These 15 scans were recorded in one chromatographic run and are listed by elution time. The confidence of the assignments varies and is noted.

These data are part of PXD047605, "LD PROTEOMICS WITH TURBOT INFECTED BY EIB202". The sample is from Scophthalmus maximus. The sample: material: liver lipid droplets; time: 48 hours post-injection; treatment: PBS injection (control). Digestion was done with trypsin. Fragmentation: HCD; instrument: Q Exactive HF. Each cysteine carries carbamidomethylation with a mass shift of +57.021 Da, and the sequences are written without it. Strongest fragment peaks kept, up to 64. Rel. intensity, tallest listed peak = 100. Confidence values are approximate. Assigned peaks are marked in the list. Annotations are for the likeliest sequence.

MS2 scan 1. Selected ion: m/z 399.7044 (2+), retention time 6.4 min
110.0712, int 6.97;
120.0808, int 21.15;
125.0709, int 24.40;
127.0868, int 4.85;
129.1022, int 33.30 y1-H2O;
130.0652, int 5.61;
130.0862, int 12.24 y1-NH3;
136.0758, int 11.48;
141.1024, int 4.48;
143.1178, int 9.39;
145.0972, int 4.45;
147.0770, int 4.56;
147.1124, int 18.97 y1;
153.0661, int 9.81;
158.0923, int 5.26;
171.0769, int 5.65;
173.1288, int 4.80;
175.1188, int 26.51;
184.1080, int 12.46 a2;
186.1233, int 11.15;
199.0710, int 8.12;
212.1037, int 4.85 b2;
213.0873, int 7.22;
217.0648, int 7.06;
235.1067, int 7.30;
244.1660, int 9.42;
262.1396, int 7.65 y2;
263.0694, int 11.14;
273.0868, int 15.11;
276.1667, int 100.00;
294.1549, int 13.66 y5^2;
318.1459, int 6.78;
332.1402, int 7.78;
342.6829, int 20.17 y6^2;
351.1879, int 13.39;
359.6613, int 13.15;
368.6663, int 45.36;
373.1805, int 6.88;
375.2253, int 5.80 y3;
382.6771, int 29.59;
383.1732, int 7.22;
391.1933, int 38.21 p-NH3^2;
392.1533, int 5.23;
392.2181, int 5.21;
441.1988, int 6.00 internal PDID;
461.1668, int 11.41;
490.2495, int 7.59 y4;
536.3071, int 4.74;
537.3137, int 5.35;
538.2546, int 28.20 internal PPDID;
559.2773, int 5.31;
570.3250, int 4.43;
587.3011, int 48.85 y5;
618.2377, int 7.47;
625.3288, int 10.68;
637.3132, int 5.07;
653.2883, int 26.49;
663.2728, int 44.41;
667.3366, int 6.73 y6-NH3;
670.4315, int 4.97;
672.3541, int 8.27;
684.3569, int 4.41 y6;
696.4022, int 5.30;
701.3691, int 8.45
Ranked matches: {"NPPDIDK": "probable, 95%"}
Calculated mass: 797.3919 Da | Cleavages seen: 6 of 6

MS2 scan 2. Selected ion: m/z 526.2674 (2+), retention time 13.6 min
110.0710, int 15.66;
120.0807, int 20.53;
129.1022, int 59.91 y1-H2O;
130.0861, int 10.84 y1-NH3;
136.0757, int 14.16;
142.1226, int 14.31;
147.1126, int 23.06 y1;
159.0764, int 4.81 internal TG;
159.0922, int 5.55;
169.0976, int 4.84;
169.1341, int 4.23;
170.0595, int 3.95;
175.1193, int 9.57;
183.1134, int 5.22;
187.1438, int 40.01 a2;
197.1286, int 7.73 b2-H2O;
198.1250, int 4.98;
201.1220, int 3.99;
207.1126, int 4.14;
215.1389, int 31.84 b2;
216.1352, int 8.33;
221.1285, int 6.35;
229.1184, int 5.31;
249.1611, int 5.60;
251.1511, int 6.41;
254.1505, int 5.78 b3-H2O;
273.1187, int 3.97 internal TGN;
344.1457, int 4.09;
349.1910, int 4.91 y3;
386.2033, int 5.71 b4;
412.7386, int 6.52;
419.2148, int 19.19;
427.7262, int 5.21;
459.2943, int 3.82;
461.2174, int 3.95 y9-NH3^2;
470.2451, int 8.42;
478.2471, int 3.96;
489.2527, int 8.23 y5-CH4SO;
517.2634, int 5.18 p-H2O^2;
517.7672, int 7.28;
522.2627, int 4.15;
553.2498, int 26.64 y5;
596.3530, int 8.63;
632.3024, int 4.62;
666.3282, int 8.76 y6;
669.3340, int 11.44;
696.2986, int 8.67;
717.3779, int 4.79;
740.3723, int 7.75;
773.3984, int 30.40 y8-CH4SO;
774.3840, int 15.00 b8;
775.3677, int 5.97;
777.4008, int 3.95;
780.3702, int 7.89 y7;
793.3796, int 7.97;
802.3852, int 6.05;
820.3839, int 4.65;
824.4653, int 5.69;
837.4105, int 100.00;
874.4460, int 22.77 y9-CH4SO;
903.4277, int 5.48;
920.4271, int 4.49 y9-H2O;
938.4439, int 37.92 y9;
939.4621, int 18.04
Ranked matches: {"ITGNIGM[+15.9949]AMK": "probable, 95%"}
Calculated mass: 1050.5202 Da | Cleavages seen: 8 of 9

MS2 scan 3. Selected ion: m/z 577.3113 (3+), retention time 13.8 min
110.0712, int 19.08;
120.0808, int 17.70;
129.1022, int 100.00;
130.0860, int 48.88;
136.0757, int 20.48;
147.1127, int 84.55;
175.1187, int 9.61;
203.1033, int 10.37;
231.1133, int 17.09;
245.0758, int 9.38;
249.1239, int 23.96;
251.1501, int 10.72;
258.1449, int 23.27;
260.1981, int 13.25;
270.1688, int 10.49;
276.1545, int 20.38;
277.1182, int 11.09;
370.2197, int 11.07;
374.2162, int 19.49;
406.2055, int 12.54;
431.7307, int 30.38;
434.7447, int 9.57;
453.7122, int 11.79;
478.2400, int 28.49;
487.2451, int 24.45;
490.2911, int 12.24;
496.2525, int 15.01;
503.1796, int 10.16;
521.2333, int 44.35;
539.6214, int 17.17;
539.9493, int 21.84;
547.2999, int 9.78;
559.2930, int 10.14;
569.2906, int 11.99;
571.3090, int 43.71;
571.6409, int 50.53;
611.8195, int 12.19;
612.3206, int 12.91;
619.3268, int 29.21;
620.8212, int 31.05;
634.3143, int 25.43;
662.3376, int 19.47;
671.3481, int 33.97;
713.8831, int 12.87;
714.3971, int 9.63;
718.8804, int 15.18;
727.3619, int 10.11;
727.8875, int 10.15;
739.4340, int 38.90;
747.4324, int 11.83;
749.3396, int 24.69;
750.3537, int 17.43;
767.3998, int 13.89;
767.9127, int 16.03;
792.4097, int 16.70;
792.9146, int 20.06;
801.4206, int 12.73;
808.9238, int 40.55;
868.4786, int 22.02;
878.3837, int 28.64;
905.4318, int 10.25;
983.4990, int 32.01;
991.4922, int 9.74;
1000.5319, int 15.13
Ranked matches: none found
A peptide near this m/z would explain some peaks: EFEDIDSSGR [z=2] - y1 = 175.12, b2 = 277.12, y4 = 406.21, y5 = 521.23, y6 = 634.31, y7 = 749.34, y8 = 878.38

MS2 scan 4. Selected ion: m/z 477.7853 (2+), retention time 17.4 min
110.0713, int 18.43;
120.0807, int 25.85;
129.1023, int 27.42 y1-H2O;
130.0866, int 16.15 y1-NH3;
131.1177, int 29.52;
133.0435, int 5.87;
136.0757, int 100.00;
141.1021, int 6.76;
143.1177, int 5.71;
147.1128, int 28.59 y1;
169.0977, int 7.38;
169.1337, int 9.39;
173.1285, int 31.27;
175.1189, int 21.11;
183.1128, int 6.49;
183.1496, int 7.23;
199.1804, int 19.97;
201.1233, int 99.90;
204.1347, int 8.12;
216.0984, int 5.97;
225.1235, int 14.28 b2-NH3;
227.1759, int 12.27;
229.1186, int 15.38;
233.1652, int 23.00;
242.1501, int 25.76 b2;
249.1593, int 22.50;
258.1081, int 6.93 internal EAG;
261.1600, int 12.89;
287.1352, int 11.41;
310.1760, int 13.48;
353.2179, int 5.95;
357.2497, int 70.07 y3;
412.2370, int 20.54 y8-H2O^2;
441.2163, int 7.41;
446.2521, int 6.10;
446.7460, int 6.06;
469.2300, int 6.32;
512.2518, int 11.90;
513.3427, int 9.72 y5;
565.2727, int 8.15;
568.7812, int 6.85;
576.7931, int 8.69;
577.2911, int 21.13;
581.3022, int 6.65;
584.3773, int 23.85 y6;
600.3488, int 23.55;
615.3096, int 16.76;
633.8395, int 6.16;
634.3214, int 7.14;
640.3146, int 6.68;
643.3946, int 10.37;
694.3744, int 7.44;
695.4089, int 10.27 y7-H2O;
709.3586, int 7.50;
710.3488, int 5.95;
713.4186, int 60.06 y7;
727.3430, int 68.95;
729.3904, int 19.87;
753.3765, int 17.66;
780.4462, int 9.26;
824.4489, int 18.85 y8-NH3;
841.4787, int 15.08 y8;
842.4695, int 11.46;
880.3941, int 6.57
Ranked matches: {"IQEAGVPLK": "confident, 98%"}
Calculated mass: 953.5546 Da | Cleavages seen: 6 of 8

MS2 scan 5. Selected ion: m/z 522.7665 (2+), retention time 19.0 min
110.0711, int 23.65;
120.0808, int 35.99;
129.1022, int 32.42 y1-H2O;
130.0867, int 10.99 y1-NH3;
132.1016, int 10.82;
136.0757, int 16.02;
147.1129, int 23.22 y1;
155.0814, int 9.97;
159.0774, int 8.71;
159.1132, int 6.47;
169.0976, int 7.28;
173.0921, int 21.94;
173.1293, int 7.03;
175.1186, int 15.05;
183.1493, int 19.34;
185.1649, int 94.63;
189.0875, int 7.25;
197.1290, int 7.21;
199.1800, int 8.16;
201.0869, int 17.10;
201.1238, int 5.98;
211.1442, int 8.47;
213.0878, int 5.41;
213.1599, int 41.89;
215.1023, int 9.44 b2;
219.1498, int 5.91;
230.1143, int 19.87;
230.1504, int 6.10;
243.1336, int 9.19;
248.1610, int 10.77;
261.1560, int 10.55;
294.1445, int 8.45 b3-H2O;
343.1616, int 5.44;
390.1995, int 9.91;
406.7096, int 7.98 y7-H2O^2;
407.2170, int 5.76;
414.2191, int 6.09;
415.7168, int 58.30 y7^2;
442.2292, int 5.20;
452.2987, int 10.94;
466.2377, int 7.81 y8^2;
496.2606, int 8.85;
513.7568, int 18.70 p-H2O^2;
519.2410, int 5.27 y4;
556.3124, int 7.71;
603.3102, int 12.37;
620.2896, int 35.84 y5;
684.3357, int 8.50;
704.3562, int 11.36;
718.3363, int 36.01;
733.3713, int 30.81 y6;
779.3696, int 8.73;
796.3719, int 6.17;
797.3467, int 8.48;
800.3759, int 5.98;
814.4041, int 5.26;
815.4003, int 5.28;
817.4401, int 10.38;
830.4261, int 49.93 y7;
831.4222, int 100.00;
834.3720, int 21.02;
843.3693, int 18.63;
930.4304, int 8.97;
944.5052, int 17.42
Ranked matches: {"[+42.0106]-ATPLTDQEK": "probable, 90%"}
Calculated mass: 1043.5135 Da | Cleavages seen: 6 of 8

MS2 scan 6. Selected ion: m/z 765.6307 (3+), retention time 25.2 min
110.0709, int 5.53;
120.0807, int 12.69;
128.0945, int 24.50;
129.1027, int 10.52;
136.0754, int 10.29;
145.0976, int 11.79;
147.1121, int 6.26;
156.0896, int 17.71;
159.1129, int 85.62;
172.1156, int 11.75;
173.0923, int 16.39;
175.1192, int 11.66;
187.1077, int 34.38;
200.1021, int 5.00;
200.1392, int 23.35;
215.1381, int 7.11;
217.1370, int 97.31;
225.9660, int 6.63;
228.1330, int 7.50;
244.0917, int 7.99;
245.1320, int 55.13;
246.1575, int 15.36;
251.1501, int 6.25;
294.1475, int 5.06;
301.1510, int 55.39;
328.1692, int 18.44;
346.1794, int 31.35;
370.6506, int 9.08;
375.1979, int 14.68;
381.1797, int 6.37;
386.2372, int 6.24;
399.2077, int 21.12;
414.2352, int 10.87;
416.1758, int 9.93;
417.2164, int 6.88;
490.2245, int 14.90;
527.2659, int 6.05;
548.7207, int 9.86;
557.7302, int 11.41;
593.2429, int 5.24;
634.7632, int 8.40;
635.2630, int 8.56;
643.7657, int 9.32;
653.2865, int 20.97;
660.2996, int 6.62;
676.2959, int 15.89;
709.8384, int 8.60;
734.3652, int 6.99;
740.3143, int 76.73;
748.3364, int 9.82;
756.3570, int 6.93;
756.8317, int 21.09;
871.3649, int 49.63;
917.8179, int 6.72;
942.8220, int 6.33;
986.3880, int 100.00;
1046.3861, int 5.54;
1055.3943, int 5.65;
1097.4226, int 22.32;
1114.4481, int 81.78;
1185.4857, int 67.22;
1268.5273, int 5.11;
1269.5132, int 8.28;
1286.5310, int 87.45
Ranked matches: no peptide assigned
A peptide near this m/z would explain some peaks: MLTAQDMSYDEAR [z=2] - y1 = 175.12, b2 = 245.13, y2 = 246.16, b3 = 346.18, y3 = 375.20, b4 = 417.22, y4 = 490.22, y5 = 653.29, b6 = 660.30, y7 = 871.36, y8 = 986.39, y9 = 1114.45, y10 = 1185.49, y11 = 1286.53

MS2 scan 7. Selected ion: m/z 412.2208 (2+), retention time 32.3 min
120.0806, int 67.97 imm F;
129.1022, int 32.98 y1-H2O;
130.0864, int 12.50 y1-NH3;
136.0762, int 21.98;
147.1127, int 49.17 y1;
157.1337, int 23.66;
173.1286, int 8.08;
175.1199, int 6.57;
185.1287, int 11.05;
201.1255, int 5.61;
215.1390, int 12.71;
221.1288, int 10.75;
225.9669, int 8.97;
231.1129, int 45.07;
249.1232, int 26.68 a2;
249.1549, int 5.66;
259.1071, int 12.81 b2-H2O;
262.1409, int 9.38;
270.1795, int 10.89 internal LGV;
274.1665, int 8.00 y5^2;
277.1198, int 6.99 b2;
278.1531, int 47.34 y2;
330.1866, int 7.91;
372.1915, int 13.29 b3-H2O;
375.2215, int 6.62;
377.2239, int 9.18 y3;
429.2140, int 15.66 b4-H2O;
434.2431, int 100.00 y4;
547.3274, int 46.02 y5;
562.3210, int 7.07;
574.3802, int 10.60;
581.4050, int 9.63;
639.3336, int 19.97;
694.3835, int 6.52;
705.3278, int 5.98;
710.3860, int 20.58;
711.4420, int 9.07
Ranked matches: {"EFLGVMK": "probable, 90%"}
Calculated mass: 822.4310 Da | Cleavages seen: 5 of 6

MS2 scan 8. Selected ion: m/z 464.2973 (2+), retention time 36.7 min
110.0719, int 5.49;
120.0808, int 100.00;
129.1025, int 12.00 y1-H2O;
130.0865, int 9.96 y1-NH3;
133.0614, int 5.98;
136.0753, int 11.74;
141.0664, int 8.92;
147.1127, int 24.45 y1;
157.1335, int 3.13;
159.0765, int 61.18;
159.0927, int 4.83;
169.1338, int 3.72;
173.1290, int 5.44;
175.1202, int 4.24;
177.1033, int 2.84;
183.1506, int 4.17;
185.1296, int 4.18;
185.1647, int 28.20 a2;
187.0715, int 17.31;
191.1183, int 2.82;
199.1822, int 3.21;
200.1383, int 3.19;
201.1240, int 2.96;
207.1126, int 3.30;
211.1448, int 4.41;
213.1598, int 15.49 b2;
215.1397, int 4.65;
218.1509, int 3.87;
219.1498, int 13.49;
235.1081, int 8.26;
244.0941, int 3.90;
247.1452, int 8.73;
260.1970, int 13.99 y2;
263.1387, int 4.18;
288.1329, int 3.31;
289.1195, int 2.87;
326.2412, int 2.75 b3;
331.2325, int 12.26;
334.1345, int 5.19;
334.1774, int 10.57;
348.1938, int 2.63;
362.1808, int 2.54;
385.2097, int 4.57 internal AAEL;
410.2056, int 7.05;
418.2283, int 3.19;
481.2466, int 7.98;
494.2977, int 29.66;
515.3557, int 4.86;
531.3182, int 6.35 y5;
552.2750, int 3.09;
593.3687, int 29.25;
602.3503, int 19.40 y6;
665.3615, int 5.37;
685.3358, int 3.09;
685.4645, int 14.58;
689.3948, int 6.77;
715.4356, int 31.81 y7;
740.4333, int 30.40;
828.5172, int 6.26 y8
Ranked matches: {"VLIAAAELK": "probable, 90%"}
Calculated mass: 926.5801 Da | Cleavages seen: 6 of 8
Probably mixed in: DAFVYAIK [z=2] - b2 = 187.07, y3 = 331.23, y4 = 494.30, y5 = 593.37, y6 = 740.43

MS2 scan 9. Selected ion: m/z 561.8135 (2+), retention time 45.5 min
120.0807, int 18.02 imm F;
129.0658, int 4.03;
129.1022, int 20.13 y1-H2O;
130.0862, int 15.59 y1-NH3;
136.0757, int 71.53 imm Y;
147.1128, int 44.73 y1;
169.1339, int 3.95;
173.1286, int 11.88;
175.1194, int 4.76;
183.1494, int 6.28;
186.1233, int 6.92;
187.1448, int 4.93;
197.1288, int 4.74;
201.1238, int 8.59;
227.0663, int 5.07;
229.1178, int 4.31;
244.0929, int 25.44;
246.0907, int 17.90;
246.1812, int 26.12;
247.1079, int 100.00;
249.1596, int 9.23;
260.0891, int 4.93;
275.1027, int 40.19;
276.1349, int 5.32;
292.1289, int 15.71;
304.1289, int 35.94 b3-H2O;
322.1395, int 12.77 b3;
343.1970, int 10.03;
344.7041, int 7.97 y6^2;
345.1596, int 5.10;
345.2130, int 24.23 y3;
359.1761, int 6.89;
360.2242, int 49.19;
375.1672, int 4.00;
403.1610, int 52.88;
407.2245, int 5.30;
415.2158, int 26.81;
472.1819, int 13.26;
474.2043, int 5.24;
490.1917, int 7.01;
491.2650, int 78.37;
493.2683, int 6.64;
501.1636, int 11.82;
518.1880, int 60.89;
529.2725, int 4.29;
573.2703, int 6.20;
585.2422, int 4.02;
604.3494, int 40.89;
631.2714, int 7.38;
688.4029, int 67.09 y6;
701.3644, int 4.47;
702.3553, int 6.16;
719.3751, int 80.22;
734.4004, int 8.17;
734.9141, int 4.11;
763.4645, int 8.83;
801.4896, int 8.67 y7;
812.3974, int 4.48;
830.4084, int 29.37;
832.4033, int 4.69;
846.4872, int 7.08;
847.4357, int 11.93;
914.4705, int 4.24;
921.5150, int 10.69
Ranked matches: {"GTYIPVFPTK": "possible, 60%"}

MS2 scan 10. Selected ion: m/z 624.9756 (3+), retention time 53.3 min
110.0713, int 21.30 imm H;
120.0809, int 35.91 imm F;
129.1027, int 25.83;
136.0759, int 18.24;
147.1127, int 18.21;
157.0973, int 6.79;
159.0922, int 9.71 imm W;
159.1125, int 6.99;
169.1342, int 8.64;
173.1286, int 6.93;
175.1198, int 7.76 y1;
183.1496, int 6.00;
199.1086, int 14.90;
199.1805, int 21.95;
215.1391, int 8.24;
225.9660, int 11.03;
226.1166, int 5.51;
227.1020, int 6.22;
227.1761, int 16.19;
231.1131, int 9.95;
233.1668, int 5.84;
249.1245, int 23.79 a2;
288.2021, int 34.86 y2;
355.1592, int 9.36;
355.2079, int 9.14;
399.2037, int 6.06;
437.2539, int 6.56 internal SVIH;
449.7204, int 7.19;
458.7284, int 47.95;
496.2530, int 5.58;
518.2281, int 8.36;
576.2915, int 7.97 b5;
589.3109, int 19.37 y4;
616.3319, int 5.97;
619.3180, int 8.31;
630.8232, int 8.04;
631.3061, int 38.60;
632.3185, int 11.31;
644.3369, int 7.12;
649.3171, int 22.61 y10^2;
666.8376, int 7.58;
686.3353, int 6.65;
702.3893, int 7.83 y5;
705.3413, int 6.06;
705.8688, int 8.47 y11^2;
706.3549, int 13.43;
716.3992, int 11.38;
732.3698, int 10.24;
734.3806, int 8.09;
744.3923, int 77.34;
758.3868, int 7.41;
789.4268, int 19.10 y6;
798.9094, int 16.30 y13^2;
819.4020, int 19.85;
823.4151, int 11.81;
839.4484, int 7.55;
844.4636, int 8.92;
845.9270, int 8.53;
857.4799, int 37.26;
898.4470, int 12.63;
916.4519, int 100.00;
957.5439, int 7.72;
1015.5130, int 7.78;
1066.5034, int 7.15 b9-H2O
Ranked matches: {"EFSVIHNQESLWDLR": "probable, 85%"}
Calculated mass: 1871.9166 Da | Cleavages seen: 8 of 14
Probably mixed in: LPAGEYIIVPSTFEAHK [z=3] - y1 = 147.11, y3 = 355.21, b6 = 631.31, y6 = 732.37, b7 = 744.39, y7 = 819.40, b8 = 857.48, y8 = 916.45, y9 = 1015.51

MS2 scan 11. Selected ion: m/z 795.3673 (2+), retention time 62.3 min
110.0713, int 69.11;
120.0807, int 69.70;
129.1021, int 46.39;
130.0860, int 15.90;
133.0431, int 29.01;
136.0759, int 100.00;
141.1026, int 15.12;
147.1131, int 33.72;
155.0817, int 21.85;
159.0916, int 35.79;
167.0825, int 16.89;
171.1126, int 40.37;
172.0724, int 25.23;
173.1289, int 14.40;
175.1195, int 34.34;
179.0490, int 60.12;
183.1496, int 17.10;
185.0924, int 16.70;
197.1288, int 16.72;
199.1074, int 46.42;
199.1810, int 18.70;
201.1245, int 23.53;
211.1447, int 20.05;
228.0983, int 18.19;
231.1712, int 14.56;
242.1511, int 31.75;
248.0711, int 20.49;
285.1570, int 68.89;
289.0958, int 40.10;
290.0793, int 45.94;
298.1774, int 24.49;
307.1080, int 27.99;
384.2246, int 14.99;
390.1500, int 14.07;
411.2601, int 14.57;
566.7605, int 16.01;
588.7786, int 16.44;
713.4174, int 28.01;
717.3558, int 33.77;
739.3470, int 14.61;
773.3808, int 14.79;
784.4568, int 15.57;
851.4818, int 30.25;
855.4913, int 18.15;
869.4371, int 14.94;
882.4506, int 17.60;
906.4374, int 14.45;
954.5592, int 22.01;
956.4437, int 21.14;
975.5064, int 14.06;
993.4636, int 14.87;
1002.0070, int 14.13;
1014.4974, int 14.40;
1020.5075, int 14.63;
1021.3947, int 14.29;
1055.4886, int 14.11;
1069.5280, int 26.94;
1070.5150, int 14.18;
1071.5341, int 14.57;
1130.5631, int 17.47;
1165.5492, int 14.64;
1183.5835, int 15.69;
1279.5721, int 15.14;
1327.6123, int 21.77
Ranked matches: no reliable match

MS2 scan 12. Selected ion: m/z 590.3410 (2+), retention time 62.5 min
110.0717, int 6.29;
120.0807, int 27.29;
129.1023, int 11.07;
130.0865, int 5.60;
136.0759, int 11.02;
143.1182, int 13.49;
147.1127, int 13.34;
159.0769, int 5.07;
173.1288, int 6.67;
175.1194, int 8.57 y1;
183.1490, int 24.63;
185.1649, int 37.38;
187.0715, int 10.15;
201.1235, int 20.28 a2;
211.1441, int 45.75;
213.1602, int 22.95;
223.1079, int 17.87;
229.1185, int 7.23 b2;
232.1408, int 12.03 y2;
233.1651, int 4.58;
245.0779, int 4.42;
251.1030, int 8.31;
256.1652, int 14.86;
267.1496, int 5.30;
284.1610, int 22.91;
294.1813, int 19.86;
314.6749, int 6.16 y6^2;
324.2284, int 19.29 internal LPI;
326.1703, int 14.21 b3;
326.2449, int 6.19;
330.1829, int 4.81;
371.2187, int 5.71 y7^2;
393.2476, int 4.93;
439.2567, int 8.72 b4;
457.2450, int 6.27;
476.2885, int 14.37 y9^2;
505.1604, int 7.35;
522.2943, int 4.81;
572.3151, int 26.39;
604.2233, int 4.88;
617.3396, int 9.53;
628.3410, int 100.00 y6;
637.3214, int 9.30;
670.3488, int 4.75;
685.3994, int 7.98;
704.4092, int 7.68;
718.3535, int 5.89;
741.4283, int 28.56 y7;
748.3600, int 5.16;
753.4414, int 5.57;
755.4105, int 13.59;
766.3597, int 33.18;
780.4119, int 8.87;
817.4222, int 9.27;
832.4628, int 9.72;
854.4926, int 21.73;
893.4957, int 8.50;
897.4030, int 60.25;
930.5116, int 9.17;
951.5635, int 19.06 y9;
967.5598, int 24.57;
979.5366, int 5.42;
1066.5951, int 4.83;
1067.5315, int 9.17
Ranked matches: {"DLPIIPLADGR": "likely, 75%"}

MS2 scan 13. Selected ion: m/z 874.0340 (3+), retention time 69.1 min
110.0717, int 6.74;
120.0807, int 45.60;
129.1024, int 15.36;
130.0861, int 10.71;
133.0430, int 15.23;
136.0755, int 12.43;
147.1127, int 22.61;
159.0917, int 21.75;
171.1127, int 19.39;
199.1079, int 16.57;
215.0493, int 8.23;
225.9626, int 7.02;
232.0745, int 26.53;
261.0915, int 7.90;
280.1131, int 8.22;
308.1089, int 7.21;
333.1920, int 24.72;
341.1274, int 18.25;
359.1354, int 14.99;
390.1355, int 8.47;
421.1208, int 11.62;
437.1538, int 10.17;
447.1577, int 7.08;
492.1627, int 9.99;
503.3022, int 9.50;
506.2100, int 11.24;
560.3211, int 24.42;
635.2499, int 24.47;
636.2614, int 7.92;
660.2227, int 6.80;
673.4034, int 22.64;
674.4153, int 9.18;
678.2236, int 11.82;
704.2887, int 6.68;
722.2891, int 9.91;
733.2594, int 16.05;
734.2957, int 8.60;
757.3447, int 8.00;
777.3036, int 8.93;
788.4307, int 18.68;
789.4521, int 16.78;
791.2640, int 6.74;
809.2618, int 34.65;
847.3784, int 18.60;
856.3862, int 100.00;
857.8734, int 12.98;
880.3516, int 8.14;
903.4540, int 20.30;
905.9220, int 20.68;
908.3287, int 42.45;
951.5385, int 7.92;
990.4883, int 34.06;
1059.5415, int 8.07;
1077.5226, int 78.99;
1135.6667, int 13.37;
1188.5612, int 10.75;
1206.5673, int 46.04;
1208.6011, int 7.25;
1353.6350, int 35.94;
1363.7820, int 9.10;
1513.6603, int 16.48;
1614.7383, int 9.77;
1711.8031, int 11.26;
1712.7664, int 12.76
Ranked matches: no confident match
A peptide near this m/z would explain some peaks: ACMEEGMVPTCFESSDDLGGLWK [z=3] - y1 = 147.11, b2 = 232.07, y2 = 333.19, y5 = 560.32, y6 = 673.40, b6 = 678.22, y7 = 788.43, b7 = 809.26, y8 = 903.45, b8 = 908.33, y9 = 990.49, y10 = 1077.52, y11 = 1206.57, y12 = 1353.64, y13 = 1513.66

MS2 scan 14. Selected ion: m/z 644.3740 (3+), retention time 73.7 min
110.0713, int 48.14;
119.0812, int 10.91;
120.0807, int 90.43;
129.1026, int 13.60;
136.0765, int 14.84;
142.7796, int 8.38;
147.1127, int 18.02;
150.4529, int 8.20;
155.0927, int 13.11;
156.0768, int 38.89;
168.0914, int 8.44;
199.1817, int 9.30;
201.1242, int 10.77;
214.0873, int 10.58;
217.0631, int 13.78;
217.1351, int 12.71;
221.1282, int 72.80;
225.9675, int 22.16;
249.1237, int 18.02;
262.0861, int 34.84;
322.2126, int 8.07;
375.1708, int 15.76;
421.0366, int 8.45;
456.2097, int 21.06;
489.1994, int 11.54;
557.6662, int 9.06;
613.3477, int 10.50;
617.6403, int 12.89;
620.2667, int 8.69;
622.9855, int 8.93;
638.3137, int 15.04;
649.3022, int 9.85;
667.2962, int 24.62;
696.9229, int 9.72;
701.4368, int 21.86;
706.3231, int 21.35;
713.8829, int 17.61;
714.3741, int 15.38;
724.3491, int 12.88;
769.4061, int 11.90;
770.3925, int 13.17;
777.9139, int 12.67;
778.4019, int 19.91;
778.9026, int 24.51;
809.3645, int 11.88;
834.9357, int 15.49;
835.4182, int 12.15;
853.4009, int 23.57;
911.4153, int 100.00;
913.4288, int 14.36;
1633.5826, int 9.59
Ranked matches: unidentified

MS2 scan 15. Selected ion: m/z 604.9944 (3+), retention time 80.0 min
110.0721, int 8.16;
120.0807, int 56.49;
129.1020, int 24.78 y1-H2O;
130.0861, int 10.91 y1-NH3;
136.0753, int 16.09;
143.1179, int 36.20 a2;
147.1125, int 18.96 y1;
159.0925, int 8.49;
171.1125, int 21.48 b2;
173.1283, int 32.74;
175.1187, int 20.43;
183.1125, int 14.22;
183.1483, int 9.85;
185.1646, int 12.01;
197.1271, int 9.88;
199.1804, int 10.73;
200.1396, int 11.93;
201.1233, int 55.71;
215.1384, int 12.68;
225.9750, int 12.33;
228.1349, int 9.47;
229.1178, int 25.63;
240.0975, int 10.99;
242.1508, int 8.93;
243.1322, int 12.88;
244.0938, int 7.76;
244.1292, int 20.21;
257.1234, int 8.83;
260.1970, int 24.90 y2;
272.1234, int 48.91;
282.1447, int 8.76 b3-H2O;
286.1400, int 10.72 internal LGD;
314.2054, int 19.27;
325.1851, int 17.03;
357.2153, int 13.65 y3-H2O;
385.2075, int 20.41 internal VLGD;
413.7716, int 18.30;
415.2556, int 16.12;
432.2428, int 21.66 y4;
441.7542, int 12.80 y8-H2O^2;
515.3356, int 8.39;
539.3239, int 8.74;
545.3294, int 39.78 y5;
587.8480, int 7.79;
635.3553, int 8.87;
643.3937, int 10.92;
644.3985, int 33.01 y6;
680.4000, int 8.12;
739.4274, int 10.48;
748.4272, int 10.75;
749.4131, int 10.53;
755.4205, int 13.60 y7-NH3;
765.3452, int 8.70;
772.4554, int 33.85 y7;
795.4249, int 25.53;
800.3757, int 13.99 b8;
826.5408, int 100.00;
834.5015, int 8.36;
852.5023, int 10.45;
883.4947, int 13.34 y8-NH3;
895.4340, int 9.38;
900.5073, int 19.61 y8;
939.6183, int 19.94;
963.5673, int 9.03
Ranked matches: {"GLEDQVSAIQQVLGDLK": "confident, 99%"}
Calculated mass: 1811.9629 Da | Cleavages seen: 9 of 16